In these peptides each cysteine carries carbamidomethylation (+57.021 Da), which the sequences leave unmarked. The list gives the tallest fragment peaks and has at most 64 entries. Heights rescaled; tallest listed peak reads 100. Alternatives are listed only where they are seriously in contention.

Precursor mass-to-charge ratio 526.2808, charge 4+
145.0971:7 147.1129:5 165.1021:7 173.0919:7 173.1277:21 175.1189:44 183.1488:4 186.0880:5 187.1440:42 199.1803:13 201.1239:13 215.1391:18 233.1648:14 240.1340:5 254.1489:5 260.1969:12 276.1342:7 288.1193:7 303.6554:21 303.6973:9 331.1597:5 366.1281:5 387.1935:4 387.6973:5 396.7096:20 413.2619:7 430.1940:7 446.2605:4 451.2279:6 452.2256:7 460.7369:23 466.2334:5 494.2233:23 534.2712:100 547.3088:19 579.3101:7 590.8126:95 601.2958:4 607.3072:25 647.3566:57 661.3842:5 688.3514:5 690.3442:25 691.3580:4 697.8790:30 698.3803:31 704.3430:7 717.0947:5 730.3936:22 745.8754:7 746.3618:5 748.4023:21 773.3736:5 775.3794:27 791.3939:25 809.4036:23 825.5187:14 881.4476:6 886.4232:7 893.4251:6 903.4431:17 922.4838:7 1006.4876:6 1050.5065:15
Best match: KSDYLTTLLFQANRFER
ID confidence: almost certain
Close rivals: none close
Mass error: -0.7 ppm
Bond coverage: 11 of 16
Organism: Streptococcus mutans
Order not shown by the fragments: K1-D3, A12-R14, F15-E16
Fragment assignments:
mz,ion
175.12,y1
451.23,y3
396.71,y6(2+)
460.74,y7(2+)
534.27,y8(2+)
590.81,y9(2+)
647.36,y10(2+)
697.88,y11(2+)
331.16,b3
494.22,b4
607.31,b5
809.40,b7
922.48,b8
704.34,y5-NH3
775.38,y6-NH3
387.70,y6-H2O(2+)
903.44,y7-NH3
452.23,y7-NH3(2+)
1050.51,y8-NH3
690.34,b6-H2O
791.39,b7-H2O
579.31,a5
186.09,internal AN
187.14,internal LT-CO
215.14,internal LT
276.13,internal FQ
366.13,internal SDY
698.38,y11(2+)+i

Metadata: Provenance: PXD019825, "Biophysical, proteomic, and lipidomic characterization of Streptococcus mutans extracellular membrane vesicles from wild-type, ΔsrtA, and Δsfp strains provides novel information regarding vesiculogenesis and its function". Sample source (organism): Streptococcus mutans serotype C. Cleaved with trypsin. Which instrument? Q Exactive HF.